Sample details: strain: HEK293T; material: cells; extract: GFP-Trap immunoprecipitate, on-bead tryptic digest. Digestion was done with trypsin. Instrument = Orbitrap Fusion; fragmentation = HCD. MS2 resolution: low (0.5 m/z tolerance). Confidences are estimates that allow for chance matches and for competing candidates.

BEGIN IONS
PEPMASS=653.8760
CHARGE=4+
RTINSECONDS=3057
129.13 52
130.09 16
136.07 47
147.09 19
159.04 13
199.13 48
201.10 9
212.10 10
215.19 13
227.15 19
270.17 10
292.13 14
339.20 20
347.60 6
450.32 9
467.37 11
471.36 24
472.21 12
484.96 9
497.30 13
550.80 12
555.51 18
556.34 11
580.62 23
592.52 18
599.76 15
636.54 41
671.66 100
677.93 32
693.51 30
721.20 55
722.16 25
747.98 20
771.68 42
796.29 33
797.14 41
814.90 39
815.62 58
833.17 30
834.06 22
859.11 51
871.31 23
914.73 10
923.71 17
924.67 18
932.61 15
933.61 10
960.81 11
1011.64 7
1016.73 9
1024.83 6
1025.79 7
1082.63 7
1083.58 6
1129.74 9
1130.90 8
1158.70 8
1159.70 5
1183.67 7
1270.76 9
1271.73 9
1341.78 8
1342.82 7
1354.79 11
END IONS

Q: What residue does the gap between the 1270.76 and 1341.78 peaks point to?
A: Observed difference: 71.02. Matching residue: alanine (A). Residue mass: 71.04.

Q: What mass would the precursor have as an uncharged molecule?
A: It is 2611.475 Da, since (m/z − 1.00728) × 4 gives that value.

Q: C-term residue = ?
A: Lysine, symbol K.

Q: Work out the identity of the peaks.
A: y1 at 147.09; y4 at 471.36; y9 at 1025.79; y11 at 1183.67; y11^2 at 592.52; y12 at 1270.76; y13 at 1341.78; y13^2 at 671.66; y15^2 at 771.68; y16^2 at 814.90; y18^2 at 960.81; y19^2 at 1024.83; y21^2 at 1129.74; y22^3 at 796.29; b2 at 227.15; b6 at 693.51; b6^2 at 347.60; y1-H2O at 129.13; a2 at 199.13; y14^2 or y20^3 at 721.20; Imm-Y at 136.07

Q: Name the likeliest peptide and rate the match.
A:
  IIKPLQYQSTVASGTVARVEPNIK | firm